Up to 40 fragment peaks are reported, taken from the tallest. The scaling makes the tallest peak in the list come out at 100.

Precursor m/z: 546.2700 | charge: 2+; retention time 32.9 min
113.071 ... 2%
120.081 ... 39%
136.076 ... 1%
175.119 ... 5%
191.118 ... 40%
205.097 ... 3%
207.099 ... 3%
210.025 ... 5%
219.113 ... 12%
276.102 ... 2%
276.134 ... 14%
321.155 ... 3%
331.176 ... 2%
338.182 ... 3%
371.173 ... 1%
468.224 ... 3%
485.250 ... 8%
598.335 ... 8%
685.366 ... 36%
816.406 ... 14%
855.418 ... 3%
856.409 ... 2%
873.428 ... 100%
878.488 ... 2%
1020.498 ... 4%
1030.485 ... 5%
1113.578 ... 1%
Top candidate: AFGMSLFYR - high, 99%
PTMs: none
Elemental formula: C52H74N12O12S
Calculated mass: 1090.5270 Da
Precursor mass error: -1.4 ppm
Share of listed intensity explained: 94%
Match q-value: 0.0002
Precursor neutral mass: 1090.525 Da
Residues the ladder does not order: none
Labelled peaks:
m/z 873.43: y(7)
m/z 191.12: a(2)
m/z 120.08: immonium F
m/z 685.37: y(5)
m/z 276.13: b(3)
m/z 816.41: y(6)
m/z 219.11: b(2)
m/z 598.34: y(4)
m/z 485.25: y(3)
m/z 175.12: y(1)
m/z 1020.50: y(8)
m/z 468.22: y(3)-NH3
m/z 338.18: y(2)
m/z 205.10: internal FG
m/z 855.42: y(7)-H2O
m/z 321.16: y(2)-NH3
m/z 856.41: y(7)-NH3
m/z 276.10: internal GMS
m/z 136.08: immonium Y

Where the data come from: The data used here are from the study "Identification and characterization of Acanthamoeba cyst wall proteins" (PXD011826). Species sampled: Acanthamoeba castellanii str. Neff. Sample conditions: strain: Neff; material: purified mature cyst walls. Peptides were produced with trypsin as the protease.